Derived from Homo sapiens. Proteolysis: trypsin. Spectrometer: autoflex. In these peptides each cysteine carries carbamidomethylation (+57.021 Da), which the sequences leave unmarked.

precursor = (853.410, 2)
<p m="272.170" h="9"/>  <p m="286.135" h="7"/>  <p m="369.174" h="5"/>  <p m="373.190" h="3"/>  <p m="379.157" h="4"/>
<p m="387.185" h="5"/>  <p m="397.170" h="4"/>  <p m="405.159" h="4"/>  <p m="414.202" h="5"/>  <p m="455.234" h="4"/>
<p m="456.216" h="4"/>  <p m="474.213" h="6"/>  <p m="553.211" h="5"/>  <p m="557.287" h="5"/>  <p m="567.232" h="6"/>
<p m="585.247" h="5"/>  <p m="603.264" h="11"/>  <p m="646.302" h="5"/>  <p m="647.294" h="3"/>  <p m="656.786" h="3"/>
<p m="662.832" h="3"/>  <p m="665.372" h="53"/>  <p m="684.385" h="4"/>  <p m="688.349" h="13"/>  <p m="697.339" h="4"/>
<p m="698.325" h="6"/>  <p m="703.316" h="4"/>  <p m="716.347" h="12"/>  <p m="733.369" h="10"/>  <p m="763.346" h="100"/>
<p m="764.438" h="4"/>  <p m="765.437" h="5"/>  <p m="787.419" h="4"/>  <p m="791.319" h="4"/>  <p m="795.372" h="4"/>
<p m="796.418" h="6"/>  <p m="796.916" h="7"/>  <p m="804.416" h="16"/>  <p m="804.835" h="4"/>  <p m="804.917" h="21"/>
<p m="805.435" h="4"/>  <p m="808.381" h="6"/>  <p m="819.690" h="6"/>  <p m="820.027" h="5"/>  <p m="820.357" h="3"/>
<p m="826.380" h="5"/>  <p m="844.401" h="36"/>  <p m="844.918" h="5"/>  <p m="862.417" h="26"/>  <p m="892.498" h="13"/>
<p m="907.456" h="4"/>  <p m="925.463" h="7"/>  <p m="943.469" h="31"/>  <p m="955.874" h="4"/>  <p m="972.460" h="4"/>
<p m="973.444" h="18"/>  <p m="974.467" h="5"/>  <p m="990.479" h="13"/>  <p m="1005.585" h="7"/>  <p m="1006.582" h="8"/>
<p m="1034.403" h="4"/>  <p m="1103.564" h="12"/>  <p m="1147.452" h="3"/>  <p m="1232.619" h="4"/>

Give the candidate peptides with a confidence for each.
- PTSTSELQVPINS[Phospho]PR [secure]

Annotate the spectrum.
763.35 y6; 665.37 y6-H3PO4; 844.40 b8; 943.47 b9; 862.42 y7; 804.92 precursor-H3PO4++ isotope; 973.44 y8-NH3; 804.42 precursor-H3PO4++; 990.48 y8; 892.50 y8-H3PO4; 688.35 a7; 716.35 b7; 1103.56 y9; 603.26 b6; 272.17 y2; 1006.58 y9-H3PO4 isotope; 925.46 b9-H2O; 286.14 b3; 1005.59 y9-H3PO4; 474.21 b5; 698.33 b7-H2O; 387.19 b4; 585.25 b6-H2O; 826.38 b8-H2O; 553.21 y4; 369.17 b4-H2O; 455.23 y4-H3PO4; 456.22 b5-H2O; 405.16 STSE internal; 764.44 y7-H3PO4; 1232.62 y10; 972.46 y8-H2O